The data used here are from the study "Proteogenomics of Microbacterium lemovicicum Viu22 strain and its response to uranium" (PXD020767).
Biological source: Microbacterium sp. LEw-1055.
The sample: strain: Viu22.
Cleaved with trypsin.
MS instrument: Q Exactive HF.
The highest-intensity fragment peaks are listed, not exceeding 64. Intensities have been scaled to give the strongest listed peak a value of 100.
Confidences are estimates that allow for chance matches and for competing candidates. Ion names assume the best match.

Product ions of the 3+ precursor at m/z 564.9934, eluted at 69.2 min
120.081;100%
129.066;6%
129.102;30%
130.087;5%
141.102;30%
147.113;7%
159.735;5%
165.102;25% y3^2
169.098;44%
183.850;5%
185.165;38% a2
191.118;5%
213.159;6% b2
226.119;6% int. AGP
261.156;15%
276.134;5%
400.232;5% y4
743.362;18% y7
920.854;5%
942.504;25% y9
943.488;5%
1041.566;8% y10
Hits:
1. VLPAISAVAKDEVAGPR - fairly high
Modifications: none
Molecular formula: C75H129N21O23
Calculated mass: 1691.9570 Da
Matched intensity: 33%
Cleavages seen: 6 of 16
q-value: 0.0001
Neutral mass: 1691.958 Da
Stretches of unproven order: V1-L2, P3-A7, A9-K10, D11-V13, G15-R17